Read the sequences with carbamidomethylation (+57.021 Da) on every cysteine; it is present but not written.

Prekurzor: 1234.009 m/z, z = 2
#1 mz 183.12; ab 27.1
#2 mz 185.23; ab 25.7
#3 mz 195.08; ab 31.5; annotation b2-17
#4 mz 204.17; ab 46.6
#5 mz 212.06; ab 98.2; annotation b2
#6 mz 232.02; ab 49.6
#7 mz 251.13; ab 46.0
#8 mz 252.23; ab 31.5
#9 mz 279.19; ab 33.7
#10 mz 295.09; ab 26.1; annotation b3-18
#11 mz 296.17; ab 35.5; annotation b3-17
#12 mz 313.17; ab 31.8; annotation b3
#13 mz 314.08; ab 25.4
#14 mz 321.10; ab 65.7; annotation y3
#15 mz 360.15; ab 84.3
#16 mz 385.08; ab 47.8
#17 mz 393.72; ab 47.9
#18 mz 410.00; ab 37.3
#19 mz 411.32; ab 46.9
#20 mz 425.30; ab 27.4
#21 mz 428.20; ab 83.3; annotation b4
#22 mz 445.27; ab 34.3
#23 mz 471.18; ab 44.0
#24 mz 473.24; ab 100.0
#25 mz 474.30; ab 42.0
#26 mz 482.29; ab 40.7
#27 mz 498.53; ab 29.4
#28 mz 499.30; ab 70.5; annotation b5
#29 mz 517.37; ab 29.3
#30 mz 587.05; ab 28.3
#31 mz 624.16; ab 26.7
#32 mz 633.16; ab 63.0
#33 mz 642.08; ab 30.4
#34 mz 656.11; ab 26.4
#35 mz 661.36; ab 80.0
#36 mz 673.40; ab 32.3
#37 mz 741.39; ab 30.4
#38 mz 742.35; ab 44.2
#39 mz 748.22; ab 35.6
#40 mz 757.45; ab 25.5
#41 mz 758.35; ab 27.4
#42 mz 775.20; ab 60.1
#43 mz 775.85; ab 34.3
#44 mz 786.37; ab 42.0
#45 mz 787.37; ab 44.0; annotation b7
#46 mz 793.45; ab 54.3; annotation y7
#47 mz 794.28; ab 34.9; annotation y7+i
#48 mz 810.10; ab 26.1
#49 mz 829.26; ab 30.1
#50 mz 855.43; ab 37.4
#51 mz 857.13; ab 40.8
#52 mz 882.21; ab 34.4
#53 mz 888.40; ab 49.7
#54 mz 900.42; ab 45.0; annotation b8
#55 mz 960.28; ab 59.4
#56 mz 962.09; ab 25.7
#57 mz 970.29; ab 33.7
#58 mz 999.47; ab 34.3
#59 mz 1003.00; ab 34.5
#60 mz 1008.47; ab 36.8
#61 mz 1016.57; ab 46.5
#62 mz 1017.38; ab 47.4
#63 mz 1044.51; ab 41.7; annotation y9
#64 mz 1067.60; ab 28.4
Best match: NPTDACQLNYDMHNPFDICAA, 0.99
Chemical formula: C103H151N29O36S3
Share of listed intensity explained: 24%
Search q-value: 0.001
From protein: Coatomer subunit alpha (Copa, Q8CIE6)
Protein's organism: Mus musculus
Order not fixed by the main ion series: N1-P2, C6-Q7, N9-M12, H13-N14, P15-I18, C19-A21

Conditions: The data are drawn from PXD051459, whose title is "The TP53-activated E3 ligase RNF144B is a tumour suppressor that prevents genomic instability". This one is from Mus musculus. Sample conditions: material: oncogene-expressing (E1A, HRas G12V) mouse embryonic fibroblasts; genotype: control shRNA (Renilla); medium: DMEM with 10% FBS. The peptides come from proteins digested with trypsin. These are HCD spectra acquired on Orbitrap Eclipse. Fragment m/z values are accurate only to about 0.5.